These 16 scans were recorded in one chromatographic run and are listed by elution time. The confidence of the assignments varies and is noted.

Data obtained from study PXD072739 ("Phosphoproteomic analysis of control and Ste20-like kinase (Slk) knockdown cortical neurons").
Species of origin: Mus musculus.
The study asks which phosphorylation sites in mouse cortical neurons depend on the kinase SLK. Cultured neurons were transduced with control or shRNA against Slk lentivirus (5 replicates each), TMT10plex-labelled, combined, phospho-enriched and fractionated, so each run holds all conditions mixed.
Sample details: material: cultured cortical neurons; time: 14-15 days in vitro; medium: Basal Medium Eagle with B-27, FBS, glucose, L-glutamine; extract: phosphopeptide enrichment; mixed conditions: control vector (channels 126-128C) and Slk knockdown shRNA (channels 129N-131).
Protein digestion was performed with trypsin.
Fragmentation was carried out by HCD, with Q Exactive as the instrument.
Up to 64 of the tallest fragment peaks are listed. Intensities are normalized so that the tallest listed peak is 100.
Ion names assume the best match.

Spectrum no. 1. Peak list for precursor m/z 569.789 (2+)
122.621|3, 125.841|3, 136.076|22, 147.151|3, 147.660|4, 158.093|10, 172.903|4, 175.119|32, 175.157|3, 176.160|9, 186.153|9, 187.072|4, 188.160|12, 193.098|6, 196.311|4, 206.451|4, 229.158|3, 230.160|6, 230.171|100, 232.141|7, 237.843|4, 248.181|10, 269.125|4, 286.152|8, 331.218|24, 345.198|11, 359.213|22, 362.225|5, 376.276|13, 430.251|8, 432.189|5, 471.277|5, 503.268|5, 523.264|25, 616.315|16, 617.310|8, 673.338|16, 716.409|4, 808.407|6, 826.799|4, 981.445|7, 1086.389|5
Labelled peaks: y1 +R at 175.119 | y4 +GYQ at 523.264 | b1 +(tmt)-E at 359.213 | b2 +A at 430.251 | b4 +AD at 616.315 | b5 +G at 673.338 | y1-17 at 158.093 | y2-17 at 286.152 | a1 at 331.218 | immonium Y at 136.076 | whole tag at 230.171
Best match: (tmt)-EAADGYQR
Certainty: 75%

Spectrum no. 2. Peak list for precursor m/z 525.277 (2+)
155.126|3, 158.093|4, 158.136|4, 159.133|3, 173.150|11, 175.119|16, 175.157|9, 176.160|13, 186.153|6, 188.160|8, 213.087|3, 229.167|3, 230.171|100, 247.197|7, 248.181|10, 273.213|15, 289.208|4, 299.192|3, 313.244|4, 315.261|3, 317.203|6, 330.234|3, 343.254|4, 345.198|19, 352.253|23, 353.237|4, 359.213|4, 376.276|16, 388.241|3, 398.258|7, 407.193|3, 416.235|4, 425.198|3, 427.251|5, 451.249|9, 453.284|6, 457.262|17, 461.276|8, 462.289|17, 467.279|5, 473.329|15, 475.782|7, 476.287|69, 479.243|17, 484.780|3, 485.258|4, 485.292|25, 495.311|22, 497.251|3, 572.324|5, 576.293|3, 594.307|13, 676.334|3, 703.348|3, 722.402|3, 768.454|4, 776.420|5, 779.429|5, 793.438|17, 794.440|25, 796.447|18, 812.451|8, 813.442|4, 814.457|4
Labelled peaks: none
Best match: no confident match

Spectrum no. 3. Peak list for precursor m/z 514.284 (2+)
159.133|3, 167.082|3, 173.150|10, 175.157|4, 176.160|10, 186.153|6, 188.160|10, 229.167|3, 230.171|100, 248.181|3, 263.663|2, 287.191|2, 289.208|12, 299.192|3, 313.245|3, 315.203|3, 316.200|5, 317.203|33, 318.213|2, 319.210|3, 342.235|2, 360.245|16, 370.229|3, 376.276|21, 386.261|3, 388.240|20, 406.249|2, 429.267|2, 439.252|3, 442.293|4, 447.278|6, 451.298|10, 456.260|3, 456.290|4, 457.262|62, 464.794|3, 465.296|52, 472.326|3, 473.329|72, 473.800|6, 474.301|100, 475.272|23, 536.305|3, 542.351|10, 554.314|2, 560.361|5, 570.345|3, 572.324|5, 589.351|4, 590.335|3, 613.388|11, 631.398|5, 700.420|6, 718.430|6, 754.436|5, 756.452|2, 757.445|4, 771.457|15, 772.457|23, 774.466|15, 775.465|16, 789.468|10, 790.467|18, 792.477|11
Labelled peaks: none
Best match: unknown

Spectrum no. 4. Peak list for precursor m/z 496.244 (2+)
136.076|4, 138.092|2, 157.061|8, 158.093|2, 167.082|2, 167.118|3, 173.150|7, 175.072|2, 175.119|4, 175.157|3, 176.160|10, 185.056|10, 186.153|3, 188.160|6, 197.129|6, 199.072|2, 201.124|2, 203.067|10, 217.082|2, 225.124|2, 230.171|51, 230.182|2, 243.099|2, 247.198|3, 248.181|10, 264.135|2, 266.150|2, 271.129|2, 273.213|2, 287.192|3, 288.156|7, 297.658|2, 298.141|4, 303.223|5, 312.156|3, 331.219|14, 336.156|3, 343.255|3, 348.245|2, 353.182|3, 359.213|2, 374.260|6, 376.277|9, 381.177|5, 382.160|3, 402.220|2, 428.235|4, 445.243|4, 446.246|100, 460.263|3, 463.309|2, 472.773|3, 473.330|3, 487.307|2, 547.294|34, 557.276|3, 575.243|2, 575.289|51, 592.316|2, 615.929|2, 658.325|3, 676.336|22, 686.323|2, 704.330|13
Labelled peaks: y1 +R at 175.119 | y2 +R at 331.219 | y3 +E at 460.263 | y5 +SE at 676.336 | b2 +(ac)-SS at 217.082 | y1-17 at 158.093 | y5-18 at 658.325 | b2-18 at 199.072 | b3-18 at 298.141 | a3 at 288.156
Best match: (ac)-SSVSEERR
Certainty: 60%

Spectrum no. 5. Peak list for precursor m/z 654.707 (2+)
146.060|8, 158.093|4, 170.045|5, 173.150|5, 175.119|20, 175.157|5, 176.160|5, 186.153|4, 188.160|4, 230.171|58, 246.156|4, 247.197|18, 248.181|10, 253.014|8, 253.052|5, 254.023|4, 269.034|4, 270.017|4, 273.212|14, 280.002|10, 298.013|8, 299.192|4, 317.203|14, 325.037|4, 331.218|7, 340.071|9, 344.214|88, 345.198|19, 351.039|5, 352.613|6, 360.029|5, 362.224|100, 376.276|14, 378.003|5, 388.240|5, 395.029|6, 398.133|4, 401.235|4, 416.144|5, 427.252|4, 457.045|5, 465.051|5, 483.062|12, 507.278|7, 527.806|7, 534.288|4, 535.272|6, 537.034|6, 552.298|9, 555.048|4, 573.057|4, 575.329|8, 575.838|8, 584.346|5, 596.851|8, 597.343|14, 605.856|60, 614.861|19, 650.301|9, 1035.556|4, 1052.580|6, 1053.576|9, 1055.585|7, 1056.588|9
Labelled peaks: none
Best match: no confident match

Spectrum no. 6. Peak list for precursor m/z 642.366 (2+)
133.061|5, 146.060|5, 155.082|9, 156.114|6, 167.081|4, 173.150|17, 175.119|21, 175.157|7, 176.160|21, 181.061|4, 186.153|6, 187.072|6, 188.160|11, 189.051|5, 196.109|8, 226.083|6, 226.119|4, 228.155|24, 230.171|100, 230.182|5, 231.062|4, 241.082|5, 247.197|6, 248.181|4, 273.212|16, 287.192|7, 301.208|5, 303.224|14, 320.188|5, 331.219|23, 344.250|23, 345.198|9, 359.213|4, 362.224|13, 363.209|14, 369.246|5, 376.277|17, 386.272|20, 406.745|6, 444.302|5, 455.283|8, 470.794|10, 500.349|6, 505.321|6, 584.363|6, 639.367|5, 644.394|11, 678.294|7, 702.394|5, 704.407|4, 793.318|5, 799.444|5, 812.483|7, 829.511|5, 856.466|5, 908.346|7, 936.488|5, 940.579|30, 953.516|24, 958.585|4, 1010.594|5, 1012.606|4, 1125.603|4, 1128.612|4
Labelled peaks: y1 +R at 175.119 | y7 at 702.394 | y8 +P at 799.444 | y9 +G at 856.466 | y10 +P at 953.516 | b1 +(tmt)-T at 331.219 | b5 at 639.367 | y10-17 at 936.488 | a1 at 303.224 | whole tag at 230.171
Best match: (tmt)-TPGPGAQSALR
Certainty: 85%

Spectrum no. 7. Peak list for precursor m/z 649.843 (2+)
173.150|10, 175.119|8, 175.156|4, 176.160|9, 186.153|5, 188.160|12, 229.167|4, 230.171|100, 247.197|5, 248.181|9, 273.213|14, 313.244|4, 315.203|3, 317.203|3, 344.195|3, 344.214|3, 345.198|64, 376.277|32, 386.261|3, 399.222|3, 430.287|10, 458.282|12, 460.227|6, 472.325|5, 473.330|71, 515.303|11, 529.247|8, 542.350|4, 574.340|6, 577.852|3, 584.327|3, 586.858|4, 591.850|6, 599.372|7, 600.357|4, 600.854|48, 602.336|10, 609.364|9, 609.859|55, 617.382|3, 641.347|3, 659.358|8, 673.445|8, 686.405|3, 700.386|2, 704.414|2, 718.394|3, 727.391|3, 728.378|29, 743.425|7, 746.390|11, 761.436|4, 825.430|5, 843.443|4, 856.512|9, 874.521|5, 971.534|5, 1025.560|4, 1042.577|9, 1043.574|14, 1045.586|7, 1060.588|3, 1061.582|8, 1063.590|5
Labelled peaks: none
Best match: none found

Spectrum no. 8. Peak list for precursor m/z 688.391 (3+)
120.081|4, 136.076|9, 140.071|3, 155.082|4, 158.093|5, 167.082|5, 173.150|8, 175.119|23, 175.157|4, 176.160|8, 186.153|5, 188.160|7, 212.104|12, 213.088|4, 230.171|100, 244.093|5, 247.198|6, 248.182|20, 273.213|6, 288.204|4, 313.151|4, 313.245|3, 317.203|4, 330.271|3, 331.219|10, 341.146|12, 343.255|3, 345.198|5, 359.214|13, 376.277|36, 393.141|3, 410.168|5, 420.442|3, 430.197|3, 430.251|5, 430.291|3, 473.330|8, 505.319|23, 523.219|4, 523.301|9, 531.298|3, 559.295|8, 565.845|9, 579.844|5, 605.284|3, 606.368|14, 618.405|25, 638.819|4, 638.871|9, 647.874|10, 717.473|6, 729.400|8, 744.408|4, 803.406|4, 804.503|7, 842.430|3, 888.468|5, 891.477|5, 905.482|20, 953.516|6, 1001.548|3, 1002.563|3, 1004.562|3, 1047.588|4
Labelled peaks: y1 +K(tmt) at 376.277 | y2 +E at 505.319 | y3 +T at 606.368 | y6 +PSD at 905.482 | b1 +(tmt)-E at 359.214 | b2 +A at 430.251 | b3 +E at 559.295 | b5^2+ +EK(tmt) at 523.301 | b6^2+ +L at 579.844 | b9^2+ +PSD at 729.400 | a1 at 331.219 | a3 at 531.298 | whole tag at 230.171
Best match: (tmt)-EAEEK(tmt)LPSDTEK(tmt)
Certainty: 90%

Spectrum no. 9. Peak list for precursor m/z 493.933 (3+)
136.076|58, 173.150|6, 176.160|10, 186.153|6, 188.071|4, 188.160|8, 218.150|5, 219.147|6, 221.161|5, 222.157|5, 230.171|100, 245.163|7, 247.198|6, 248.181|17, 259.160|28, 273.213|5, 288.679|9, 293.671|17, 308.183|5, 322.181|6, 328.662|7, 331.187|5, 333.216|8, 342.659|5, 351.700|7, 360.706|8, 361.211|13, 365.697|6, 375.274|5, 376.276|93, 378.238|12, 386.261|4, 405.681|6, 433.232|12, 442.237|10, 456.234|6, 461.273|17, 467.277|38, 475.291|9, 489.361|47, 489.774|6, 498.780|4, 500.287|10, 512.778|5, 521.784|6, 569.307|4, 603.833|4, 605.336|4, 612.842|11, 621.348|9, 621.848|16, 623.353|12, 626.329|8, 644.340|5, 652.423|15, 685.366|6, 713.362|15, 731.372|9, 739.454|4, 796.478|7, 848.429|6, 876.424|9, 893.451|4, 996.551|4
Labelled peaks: y1 +K(tmt) at 376.276 | y2 +I at 489.361 | y3 +Y at 652.423 | y4 +S at 739.454 | y5 +G at 796.478 | b1 +(tmt)-M at 361.211 | b2^2+ +R at 259.160 | b3^2+ +S(ph) at 342.659 | b2-17 at 500.287 | b3-98^2+ at 293.671 | b4-98^2+ at 322.181 | b5-98^2+ at 365.697 | b5-18^2+ at 405.681 | b6-98 at 893.451 | a1 at 333.216 | parent-98^3+ at 461.273 | immonium Y at 136.076 | whole tag at 230.171
Best match: (tmt)-MRS(ph)GSYIK(tmt)
Certainty: 98%

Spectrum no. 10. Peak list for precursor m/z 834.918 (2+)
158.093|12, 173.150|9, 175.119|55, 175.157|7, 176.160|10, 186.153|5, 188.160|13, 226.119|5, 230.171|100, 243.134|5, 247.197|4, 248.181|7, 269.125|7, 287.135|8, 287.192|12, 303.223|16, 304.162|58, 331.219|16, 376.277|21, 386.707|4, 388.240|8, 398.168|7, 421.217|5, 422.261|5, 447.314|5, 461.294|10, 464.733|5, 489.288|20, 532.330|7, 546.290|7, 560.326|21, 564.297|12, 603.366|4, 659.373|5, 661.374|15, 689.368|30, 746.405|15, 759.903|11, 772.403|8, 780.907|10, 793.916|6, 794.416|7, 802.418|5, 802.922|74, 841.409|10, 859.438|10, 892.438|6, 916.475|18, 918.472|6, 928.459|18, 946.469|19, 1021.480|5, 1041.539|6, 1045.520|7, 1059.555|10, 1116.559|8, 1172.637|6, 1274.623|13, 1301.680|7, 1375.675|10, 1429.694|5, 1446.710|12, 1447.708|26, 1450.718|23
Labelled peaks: y1 +R at 175.119 | y2 +E at 304.162 | y4 +LE at 546.290 | y5 +I at 659.373 | y6 +S at 746.405 | b1 +(tmt)-T at 331.219 | b2 +G at 388.240 | b3 +T at 489.288 | b4 +A at 560.326 | b5 +E at 689.368 | y1-17 at 158.093 | y2-17 at 287.135 | y8-64 at 916.475 | y9-64 at 1045.520 | y10-64 at 1116.559 | y12-64 at 1274.623 | b6-64 at 772.403 | b7-64 at 859.438 | b8-64 at 946.469 | b9-64 at 1059.555 | b10-64 at 1172.637 | b11-64 at 1301.680 | a1 at 303.223 | a3 at 461.294 | a4 at 532.330 | a5 at 661.374 | parent-64^2+ at 802.922 | whole tag at 230.171
Best match: (tmt)-TGTAEM(ox)SSILEER
Certainty: 95%

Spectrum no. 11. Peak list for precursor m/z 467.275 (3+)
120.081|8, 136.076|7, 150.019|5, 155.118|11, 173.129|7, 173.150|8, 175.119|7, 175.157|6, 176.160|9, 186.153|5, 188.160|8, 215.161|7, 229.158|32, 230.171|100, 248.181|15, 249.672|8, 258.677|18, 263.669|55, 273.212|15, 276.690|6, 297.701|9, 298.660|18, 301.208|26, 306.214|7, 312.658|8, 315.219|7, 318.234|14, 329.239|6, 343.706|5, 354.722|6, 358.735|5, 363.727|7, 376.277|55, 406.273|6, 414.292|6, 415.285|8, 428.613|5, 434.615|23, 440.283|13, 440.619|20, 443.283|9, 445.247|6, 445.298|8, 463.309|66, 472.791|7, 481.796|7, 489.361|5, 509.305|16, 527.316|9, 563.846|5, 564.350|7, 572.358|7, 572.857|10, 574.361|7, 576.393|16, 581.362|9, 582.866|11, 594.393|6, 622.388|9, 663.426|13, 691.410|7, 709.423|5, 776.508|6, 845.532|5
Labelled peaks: y1 +K(tmt) at 376.277 | y2 +S at 463.309 | y3 +L at 576.393 | y4 +S at 663.426 | y5 +L at 776.508 | b1 +(tmt)-A at 301.208 | b2^2+ +R at 229.158 | b3^2+ +S(ph) at 312.658 | y2-18 at 445.298 | y6-98 at 845.532 | b2-17 at 440.283 | b3-98^2+ at 263.669 | b5-98^2+ at 363.727 | a1 at 273.212 | parent-98^3+ at 434.615 | whole tag at 230.171
Best match: (tmt)-ARS(ph)LSLSK(tmt)
Certainty: 98%

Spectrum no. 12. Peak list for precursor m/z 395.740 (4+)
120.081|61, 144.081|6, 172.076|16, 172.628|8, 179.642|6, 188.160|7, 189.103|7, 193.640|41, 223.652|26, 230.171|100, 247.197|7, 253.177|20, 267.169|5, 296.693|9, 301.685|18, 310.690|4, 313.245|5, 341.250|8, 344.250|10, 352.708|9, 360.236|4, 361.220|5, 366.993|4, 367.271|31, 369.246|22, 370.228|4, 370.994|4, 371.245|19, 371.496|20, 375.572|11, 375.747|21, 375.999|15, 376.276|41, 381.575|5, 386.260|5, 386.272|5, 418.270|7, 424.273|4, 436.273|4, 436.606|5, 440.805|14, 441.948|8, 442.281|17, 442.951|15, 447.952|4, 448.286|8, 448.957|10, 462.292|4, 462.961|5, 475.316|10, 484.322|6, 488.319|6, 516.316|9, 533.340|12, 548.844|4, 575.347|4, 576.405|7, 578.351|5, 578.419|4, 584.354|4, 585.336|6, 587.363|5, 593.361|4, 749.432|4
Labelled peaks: none
Best match: no peptide assigned

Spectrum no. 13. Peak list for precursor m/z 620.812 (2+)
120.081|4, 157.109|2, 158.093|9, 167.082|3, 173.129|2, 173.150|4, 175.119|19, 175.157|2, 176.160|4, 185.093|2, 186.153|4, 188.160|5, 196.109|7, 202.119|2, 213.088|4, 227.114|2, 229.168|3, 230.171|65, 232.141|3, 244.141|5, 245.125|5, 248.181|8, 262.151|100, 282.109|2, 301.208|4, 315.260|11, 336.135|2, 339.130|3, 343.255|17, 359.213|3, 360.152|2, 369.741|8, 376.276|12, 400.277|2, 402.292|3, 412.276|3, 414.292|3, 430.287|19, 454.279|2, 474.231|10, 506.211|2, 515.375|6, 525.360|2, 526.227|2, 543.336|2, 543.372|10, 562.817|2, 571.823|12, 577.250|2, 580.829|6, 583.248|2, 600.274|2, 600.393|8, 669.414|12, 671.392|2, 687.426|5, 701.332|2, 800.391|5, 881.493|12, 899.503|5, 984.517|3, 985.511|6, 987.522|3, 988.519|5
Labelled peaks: y1 +R at 175.119 | y2 +S at 262.151 | y4 +PD at 474.231 | b1 +(tmt)-L at 343.255 | b2 +S at 430.287 | b3 +L at 543.372 | b4 +G at 600.393 | y1-18 at 157.109 | y1-17 at 158.093 | y2-18 at 244.141 | y2-17 at 245.125 | y3-17 at 360.152 | y6-98 at 600.274 | y8-98 at 800.391 | b2-18 at 412.276 | b3-18 at 525.360 | b5-98 at 669.414 | b7-98 at 881.493 | a1 at 315.260 | a2 at 402.292 | a3 at 515.375 | parent-98^2+ at 571.823 | internal-PD-28 at 185.093 | internal-PD at 213.088 | whole tag at 230.171
Best match: (tmt)-LSLGS(ph)PDSR
Certainty: 98%

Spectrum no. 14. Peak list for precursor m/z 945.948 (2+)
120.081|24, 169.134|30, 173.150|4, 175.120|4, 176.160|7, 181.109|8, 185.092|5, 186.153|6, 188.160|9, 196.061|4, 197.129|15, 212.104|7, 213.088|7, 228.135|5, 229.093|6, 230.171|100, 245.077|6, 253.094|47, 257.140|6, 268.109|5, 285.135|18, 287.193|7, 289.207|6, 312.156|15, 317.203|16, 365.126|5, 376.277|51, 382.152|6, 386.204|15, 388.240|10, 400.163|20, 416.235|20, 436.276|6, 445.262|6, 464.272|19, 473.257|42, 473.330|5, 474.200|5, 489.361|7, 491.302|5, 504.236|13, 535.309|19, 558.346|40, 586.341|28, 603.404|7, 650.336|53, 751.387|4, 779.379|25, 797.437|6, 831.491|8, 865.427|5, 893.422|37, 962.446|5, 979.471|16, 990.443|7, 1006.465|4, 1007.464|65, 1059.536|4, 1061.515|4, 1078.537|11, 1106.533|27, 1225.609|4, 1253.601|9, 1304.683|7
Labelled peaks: none
Best match: unknown

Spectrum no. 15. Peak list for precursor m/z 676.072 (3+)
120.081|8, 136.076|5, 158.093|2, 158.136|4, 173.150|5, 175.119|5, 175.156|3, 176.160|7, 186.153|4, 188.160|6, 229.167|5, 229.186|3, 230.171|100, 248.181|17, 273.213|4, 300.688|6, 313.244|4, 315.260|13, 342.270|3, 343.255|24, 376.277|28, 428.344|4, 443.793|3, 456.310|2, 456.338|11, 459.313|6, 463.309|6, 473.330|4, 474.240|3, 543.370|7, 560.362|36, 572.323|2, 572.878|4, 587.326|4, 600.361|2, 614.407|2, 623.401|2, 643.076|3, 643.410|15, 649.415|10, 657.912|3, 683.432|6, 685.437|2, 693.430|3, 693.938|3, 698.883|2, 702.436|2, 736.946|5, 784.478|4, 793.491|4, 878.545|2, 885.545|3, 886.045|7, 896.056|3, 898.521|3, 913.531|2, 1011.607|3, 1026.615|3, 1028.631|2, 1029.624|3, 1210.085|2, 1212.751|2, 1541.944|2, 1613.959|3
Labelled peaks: y1 +K(tmt) at 376.277 | y2 +S at 463.309 | y3 +P at 560.362 | y4^2+ +K(tmt) at 459.313 | y7^2+ +GGL at 572.878 | y8^2+ +T at 623.401 | b1 +(tmt)-L at 343.255 | b2 +L at 456.338 | b3 +S at 543.370 | b4 +A at 614.407 | y9-98^2+ at 657.912 | y10-98^2+ at 693.430 | y11-98^2+ at 736.946 | y12-98^2+ at 793.491 | b5-98 at 683.432 | b6-98 at 784.478 | b8-98 at 898.521 | b9-98 at 1011.607 | a1 at 315.260 | a2 at 428.344 | parent-98^3+ at 643.410 | whole tag at 230.171 | y10-98^2+ isotope at 693.938
Best match: (tmt)-LLSAS(ph)TGGLK(tmt)PSK(tmt)
Certainty: 98%

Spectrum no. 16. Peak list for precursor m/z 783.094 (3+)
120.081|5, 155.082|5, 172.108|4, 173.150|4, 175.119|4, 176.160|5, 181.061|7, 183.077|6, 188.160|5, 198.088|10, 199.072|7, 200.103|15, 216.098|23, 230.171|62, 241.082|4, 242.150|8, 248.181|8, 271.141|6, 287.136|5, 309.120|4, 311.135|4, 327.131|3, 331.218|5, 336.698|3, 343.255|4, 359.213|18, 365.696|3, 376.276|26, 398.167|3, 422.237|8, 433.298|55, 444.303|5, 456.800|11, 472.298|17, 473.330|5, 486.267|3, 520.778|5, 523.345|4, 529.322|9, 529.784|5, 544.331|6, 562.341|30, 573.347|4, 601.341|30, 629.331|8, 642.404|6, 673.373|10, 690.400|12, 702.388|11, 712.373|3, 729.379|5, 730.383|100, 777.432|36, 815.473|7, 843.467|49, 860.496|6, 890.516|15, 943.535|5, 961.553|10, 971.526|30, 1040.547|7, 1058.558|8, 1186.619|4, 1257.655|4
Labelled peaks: none
Best match: no peptide assigned